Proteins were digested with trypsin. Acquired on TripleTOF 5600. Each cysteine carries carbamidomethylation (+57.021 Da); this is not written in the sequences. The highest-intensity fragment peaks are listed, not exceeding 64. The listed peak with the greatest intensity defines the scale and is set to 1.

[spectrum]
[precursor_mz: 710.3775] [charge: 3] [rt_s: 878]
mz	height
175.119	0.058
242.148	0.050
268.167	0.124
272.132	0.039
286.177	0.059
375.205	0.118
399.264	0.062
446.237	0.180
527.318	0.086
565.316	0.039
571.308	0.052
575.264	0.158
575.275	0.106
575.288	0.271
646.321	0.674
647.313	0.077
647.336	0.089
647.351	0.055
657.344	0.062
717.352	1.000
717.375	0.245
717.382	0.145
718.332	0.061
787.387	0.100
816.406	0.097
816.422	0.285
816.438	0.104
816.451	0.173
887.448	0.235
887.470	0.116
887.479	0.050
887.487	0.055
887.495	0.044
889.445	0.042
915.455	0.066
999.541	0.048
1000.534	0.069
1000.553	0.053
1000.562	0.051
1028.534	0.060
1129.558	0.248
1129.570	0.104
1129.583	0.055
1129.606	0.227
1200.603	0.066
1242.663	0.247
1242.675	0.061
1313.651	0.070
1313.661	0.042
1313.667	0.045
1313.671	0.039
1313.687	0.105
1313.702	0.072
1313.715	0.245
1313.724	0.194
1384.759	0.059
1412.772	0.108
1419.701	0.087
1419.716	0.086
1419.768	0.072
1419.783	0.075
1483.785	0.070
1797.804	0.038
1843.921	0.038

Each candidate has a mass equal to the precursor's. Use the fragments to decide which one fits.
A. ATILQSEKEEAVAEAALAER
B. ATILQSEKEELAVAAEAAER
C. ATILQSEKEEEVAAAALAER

B
Matched b and y fragment ions: 10 for A, 20 for B and 9 for C.

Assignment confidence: near certain, 99%
Assigned peaks: 717.352 = y7; 646.321 = y6; 816.422 = y8; 1242.663 = b11; 887.448 = y9; 446.237 = y4; 268.167 = b3-18; 375.205 = y3; 1412.772 = b13; 575.275 = y5; 1129.570 = b10; 527.318 = b5; 1313.702 = b12; 1483.785 = b14; 1000.534 = b9; 657.344 = b12(2+); 399.264 = b4; 286.177 = b3; 175.119 = y1; 1129.583 = y11; 242.148 = LQ internal; 1843.921 = y17